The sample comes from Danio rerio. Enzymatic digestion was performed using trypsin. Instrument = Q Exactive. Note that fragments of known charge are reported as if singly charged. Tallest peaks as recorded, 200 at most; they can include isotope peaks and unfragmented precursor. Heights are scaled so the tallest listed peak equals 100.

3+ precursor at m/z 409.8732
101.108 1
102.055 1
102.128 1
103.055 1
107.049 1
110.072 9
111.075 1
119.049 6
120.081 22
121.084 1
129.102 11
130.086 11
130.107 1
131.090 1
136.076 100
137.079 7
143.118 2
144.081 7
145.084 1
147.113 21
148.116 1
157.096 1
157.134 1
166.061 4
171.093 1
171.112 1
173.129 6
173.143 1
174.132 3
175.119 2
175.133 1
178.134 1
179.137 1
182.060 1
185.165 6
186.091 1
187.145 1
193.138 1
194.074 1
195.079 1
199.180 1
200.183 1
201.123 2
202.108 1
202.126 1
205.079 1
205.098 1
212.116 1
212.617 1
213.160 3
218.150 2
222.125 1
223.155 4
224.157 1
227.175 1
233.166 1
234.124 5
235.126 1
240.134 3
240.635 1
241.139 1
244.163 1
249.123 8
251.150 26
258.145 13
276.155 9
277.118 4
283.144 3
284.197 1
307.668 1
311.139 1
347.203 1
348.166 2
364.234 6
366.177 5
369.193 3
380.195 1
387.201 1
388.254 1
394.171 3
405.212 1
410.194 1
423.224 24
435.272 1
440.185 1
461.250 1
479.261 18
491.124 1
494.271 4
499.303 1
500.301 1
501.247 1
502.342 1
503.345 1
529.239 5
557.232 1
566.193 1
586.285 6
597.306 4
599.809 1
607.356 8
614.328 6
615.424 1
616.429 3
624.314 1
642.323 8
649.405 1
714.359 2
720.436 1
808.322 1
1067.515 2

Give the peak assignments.
y1 +K (147.113), y2 +E (276.155), y3 +F (423.224), y3++ (212.116), y4 +Y (586.285), b2 +LH (251.150), b3 +I (364.234), b4 +D (479.261), b4++ (240.134), b5 +Y (642.323), y1-H2O (129.102), y1-NH3 (130.086), y2-H2O (258.145), y3-H2O (405.212), y5-H2O++ (366.177), b4-H2O (461.250), b5-H2O (624.314), a2 (223.155), a5 (614.328), internal FE-CO (249.123), internal FE (277.118), internal YF-CO (283.144), internal YF (311.139), internal HIDY (529.239), immonium K (101.108), immonium E (102.055), immonium H (110.072), immonium F (120.081), immonium Y (136.076), immonium H iso1 (111.075), immonium F iso1 (121.084), y1-H2O iso1 (130.107), y1-NH3 iso1 (131.090), immonium Y iso1 (137.079), y1 iso1 (148.116), y3++ iso1 (212.617), a2 iso1 (224.157), b4++ iso1 (240.635)

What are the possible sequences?
1) LHIDYYFEK - 99%

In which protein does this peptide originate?
Copine-3 (cpne1, A0A8M2BH47), residues 68 to 76.

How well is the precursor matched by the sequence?
The theoretical value, m/z 409.8730, yields a relative error of +0.5 ppm.

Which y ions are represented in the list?
y1, y2, y3 and y4.